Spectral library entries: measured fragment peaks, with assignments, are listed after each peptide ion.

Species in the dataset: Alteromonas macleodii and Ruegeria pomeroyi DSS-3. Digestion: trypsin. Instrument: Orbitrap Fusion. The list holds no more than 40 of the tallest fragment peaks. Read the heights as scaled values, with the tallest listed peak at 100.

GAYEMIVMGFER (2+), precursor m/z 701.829
738.360[100.0] y6+
851.443[69.5] y7+
982.485[68.9] y8+
639.291[61.0] y5+
508.251[54.9] y4+
293.112[46.1] YE internal
175.119[45.0] y1+
1111.526[35.6] y9+
292.129[27.5] b3+
951.520[22.1]
421.171[16.0] b4+
424.154[14.4] YEM internal
552.212[13.4] b5+
476.270[12.5]
816.367[12.5]
717.295[12.3]
265.118[11.8] YE-CO internal
459.189[11.3]
688.363[10.8]
817.381[9.2]
984.476[8.8]
217.137[8.6] MI-CO internal
393.177[8.6] a4+
185.165[8.5]
559.321[8.4]
451.231[8.2] y3+
1189.600[7.8]
1031.494[7.5]
304.162[7.5] y2+
245.131[7.5] MI internal
787.433[7.4]
201.087[7.2]
231.115[7.2] VM internal
287.135[7.1] y2-NH3+
622.268[7.0] y5-NH3+
261.090[6.8] EM internal
902.448[6.7]
482.281[6.7]
330.144[6.5]
581.352[6.4]
Match probability: 0.99

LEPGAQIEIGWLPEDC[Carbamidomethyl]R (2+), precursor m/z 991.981
335.149[100.0] y2+
1032.455[93.8] y8+
676.269[92.7] y5+
354.176[72.2] PGAQ internal
1274.585[54.5] y10+
871.424[43.5] y15++ 13C
596.301[42.6] b6+
1145.537[42.2] y9+
789.354[35.9] y6+
870.923[32.8] y15++
1387.660[32.5] y11+
226.118[31.9] PGA internal
467.261[31.0] PGAQI internal
709.386[24.5] b7+
975.428[22.1] y7+
215.138[21.3] a2+
155.081[18.5] PG internal
1276.602[17.9]
243.134[16.9] b2+
175.119[16.5] y1+
450.174[15.7] y3+
659.244[14.2] y5-NH3+
1740.816[13.9] y15+
337.148[13.7]
1516.709[12.2] y12+ 13C
326.181[12.2]
1065.564[11.7]
465.209[11.5]
187.144[11.1]
1271.618[10.8]
952.484[10.4]
379.196[10.2] b4-H2O+
1515.719[10.0] y12+
1147.535[9.7]
1257.574[9.0]
1498.698[5.8] y12-NH3+
197.128[5.7]
766.404[5.2]
450.233[5.1] b5-H2O+
439.266[5.0]
Match probability: 0.99